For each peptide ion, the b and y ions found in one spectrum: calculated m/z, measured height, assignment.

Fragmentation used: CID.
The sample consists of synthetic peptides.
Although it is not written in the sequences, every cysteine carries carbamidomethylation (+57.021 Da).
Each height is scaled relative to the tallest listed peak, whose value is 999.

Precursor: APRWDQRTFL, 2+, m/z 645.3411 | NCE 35
279.170 13 y2
325.198 36 b3
380.218 11 y3
390.206 3 y6²⁺
455.736 61 b7²⁺
483.246 19 y7²⁺
506.260 28 b8²⁺
511.278 14 b4
536.319 31 y4
561.296 74 y8²⁺
579.794 80 b9²⁺
626.305 999 b5
664.378 736 y5
754.363 16 b6
779.405 23 y6
910.464 4 b7
965.484 67 y7
1011.512 1 b8
1121.585 1 y8
1158.580 3 b9

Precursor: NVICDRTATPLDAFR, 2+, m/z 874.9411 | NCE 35
322.187 11 y2
327.203 15 b3
393.224 593 y3
410.222 4 y7²⁺
430.208 9 b7²⁺
445.740 1 y8²⁺
487.233 5 b4
496.264 1 y9²⁺
508.251 31 y4
516.251 9 b9²⁺
574.315 633 y10²⁺
602.260 19 b5
621.319 16 b11²⁺
621.336 16 y5
631.828 36 y11²⁺
678.832 6 b12²⁺
711.843 16 y12²⁺
714.351 11 b13²⁺
718.388 200 y6
758.361 56 b6
768.385 34 y13²⁺
787.885 12 b14²⁺
817.920 27 y14²⁺
819.436 86 y7
859.409 25 b7
890.473 68 y8
930.446 37 b8
991.521 142 y9
1031.494 175 b9
1128.547 3 b10
1147.622 25 y10
1241.631 48 b11
1262.649 4 y11
1356.658 999 b12
1422.679 1 y12
1427.695 50 b13
1535.763 1 y13
1574.763 90 b14

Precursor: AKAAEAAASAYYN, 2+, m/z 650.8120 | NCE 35
200.139 10 b2
271.176 13 b3
296.124 448 y2
342.214 47 b4
386.203 1 b9²⁺
459.187 244 y3
471.256 205 b5
503.254 62 b11²⁺
530.225 141 y4
542.293 256 b6
584.785 404 b12²⁺
613.330 572 b7
615.293 22 y12²⁺
617.257 418 y5
684.367 673 b8
688.294 381 y6
759.331 194 y7
771.400 262 b9
830.368 173 y8
842.437 469 b10
959.411 84 y9
1005.500 999 b11
1030.448 27 y10
1101.485 60 y11
1168.563 628 b12
1229.580 1 y12

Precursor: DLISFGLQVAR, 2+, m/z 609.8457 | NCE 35
175.119 23 y1
229.118 210 b2
246.156 114 y2
293.687 1 y5²⁺
322.198 2 y6²⁺
342.202 238 b3
345.224 163 y3
395.732 22 y7²⁺
429.234 147 b4
439.248 17 y8²⁺
473.283 256 y4
495.790 473 y9²⁺
552.332 21 y10²⁺
576.303 91 b5
586.367 130 y5
633.324 66 b6
643.389 688 y6
746.408 152 b7
790.457 354 y7
874.467 96 b8
877.489 999 y8
973.535 163 b9
990.573 145 y9
1044.572 124 b10
1103.657 1 y10

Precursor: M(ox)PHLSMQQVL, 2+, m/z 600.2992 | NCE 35
231.170 26 y2
245.095 12 b2
357.159 15 b6²⁺
359.229 16 y3
382.154 20 b3
421.188 13 b7²⁺
478.255 38 y8²⁺
485.218 316 b8²⁺
487.287 72 y4
495.238 12 b4
534.752 999 b9²⁺
582.270 473 b5
618.328 1 y5
705.360 3 y6
713.311 42 b6
818.444 4 y7
841.370 40 b7
955.503 17 y8
969.428 99 b8
1052.556 1 y9
1068.496 18 b9

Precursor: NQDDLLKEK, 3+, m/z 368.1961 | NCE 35
147.113 16 y1
202.629 92 y3²⁺
243.109 113 b2
259.171 62 y4²⁺
276.155 44 y2
315.713 145 y5²⁺
358.136 35 b3
373.226 104 y6²⁺
404.250 22 y3
414.217 7 b7²⁺
430.740 999 y7²⁺
473.163 48 b4
478.738 39 b8²⁺
494.769 305 y8²⁺
517.334 56 y4
586.247 8 b5
630.419 13 y5
699.331 3 b6
745.445 1 y6
827.426 2 b7
860.472 1 y7